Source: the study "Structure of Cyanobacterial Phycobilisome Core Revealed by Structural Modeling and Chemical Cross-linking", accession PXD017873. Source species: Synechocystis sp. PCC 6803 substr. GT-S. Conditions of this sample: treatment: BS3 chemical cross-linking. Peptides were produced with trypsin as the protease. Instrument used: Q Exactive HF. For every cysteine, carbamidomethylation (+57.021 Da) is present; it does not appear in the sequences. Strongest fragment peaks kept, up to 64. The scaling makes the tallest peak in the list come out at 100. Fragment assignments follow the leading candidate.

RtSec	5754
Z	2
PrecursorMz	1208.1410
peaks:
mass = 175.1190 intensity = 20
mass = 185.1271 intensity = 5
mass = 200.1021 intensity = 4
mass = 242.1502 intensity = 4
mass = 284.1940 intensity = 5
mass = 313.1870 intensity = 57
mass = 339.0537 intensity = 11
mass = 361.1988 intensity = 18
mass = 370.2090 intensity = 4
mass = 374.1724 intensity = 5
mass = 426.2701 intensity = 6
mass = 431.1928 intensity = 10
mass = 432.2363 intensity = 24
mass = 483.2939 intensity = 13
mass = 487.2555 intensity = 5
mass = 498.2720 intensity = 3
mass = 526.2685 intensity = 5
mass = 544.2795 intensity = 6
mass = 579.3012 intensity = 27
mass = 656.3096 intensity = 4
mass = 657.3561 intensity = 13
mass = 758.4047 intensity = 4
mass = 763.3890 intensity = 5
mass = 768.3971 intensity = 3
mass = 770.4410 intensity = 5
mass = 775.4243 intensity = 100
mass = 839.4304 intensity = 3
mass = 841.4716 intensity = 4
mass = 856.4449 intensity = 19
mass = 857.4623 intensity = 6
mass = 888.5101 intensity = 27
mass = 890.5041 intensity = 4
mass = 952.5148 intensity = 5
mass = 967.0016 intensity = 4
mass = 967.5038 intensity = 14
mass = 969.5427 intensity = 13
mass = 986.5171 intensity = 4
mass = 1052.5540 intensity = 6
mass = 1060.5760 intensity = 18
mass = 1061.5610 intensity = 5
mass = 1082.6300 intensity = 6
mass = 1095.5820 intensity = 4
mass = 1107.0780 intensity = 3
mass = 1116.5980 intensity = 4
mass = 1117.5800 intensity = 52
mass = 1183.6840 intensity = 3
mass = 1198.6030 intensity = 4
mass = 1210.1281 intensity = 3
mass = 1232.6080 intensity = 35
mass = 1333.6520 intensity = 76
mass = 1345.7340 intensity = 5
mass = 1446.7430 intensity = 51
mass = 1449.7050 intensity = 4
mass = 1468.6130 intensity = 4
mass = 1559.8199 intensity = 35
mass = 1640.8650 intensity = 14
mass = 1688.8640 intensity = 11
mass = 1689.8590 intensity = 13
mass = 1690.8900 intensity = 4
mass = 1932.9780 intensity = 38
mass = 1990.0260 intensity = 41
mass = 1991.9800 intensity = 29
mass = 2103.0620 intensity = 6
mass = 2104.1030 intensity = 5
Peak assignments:
175.1190,y1
361.1988,y2
432.2363,y3
579.3012,y4
775.4243,y6
888.5101,y7
1117.5800,y10
1232.6080,y11
1333.6520,y12
1446.7430,y13
1559.8199,y14
1688.8640,y15
1932.9780,y17
967.0016,y17++
1990.0260,y18
2103.0620,y19
185.1271,b2
313.1870,b3
426.2701,b4
483.2939,b5
856.4449,b8
969.5427,b9
1082.6300,b10
1183.6840,b11
1640.8650,b16
758.4047,y6-NH3
986.5171,y8-NH3
1107.0780,y20-H2O++
839.4304,b8-NH3
952.5148,b9-NH3
200.1021,internal AQ
242.1502,internal QL
370.2090,internal AQLG
374.1724,internal PFE
431.1928,internal GPFE
487.2555,internal PFEL
1689.8590,y15 M+1
Matches: {"IAQLGPFELLTDGGDIPVFAWR": 0.99}
Calculated mass: 2414.2634 Da | Error: +1.7 ppm | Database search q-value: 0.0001 | Source protein: Glutamate decarboxylase (gad, P73043) | Residues: 360-381 | Protein's organism: Synechocystis sp. | Measured neutral mass: 2414.267 Da | Order taken from the database: I1-A2, P6-F7, G13-D15, P17-V18